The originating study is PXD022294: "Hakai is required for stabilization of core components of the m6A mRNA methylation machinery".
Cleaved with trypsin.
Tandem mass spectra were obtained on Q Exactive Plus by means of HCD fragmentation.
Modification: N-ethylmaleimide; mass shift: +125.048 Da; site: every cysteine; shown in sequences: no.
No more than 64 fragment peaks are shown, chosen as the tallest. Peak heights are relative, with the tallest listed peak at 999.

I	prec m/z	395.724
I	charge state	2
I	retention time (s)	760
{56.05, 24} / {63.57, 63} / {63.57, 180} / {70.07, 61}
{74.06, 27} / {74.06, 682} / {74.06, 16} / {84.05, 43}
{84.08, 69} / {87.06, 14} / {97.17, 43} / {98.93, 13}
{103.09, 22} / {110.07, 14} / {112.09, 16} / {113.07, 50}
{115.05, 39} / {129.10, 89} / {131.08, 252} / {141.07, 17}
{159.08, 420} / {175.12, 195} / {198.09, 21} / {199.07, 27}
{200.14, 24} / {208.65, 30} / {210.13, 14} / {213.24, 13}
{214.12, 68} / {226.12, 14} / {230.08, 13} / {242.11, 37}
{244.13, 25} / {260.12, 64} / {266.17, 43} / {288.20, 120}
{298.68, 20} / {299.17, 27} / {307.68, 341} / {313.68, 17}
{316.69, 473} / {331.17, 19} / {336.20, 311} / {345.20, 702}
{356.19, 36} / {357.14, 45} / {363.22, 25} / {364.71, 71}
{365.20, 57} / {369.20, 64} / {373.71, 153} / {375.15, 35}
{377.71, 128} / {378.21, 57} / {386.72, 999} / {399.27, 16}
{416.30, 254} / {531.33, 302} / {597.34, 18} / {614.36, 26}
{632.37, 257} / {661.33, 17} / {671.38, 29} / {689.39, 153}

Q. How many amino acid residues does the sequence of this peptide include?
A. It contains 7 residues.

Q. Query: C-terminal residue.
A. Arginine, symbol R.

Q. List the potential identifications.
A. TGTDKLR
Confidence: 0.99

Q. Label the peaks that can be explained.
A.
ion	m/z
precursor-H2O^2+	386.72
y6^2+	345.20
a1	74.06
y5^2+	316.69
b2	159.08
y5-H2O^2+	307.68
y6-H2O^2+	336.20
y4	531.33
y5	632.37
y3	416.30
a2	131.08
y1	175.12
y6	689.39
y2	288.20
immonium K-NH3	84.08
b3	260.12
b4-H2O	357.14
y4^2+	266.17
b3-H2O	242.11
b4	375.15
y6-H2O	671.38
y5-H2O	614.36
internal DK	244.13
b2-H2O	141.07
immonium R-NH3	112.09
y3-NH3	399.27

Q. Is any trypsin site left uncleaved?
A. 1 skipped, after K5.